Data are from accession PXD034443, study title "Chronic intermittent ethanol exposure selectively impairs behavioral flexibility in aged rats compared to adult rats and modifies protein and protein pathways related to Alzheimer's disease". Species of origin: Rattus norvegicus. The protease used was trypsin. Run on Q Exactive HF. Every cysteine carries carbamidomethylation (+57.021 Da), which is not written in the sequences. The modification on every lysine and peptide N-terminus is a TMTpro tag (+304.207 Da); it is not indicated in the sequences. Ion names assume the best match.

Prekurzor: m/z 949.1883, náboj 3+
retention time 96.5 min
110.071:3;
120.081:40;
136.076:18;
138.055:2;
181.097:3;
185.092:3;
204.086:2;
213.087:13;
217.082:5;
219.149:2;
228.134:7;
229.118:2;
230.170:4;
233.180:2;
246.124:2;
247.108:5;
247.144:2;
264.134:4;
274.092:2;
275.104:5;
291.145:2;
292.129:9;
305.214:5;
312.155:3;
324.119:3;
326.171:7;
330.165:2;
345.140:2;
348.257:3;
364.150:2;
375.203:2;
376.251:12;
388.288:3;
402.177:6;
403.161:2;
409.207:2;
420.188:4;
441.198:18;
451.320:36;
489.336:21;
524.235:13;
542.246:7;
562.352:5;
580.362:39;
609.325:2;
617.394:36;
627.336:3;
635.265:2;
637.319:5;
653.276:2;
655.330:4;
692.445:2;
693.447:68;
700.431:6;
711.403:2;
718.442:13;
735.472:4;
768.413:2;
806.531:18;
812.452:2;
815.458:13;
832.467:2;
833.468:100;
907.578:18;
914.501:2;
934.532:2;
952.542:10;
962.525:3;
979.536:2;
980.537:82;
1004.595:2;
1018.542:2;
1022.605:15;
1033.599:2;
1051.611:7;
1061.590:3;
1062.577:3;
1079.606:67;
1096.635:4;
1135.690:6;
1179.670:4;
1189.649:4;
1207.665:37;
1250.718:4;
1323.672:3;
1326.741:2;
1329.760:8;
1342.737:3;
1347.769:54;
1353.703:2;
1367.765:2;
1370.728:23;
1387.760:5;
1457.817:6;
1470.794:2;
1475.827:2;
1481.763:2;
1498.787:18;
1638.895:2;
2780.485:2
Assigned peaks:
120.081,imm(F)
136.076,imm(Y)
185.092,internal PD-28
213.087,internal PD
217.082,internal TD
219.149,internal FV-28
228.134,internal VQ
229.118,internal DL
247.144,internal FV
264.134,internal QY-28
292.129,internal QY
305.214,cleaved tag
312.155,internal LN(deam)T-18
326.171,internal PDL
330.165,internal LN(deam)T
345.140,internal QTD
348.257,a1
364.150,internal TDF
375.203,internal FVQ
376.251,b1
420.188,internal QYQ
441.198,internal PDLN(deam)
451.320,y1
489.336,b2
542.246,internal PDLN(deam)T
562.352,y2-18
580.362,y2
617.394,b3
655.330,internal PDLN(deam)TI
693.447,y3
700.431,b4-18
718.442,b4
806.531,y4
815.458,b5-18
833.468,b5
907.578,y5
952.542,a6
962.525,b6-18
980.537,b6
1004.595,y6-18
1022.605,y6
1051.611,a7
1061.590,b7-18
1062.577,b7-17
1079.606,b7
1135.690,y7
1179.670,a8
1189.649,b8-18
1207.665,b8
1250.718,y8
1329.760,y9-18
1342.737,a9
1347.769,y9
1353.703,b9-17
1370.728,b9
1457.817,y10-18
1470.794,a10
1475.827,y10
1481.763,b10-17
1498.787,b10
1638.895,y11
Proposed peptide: AIQTDFVQYQPDLN(deam)TILEK
Confidence in the match: 99%
Lower-ranked matches: nothing close
Elemental formula: C117[13C]14H207N25[15N]4O40
Precursor mass error: +0.9 ppm
Intensity explained: 89%
Backbone bonds with an ion: 18 of 18
From protein: Syntaphilin (Snph, B5DF41)
Position in protein: 313-331
Protein's organism: Rattus norvegicus
Residues whose order the peaks leave open: none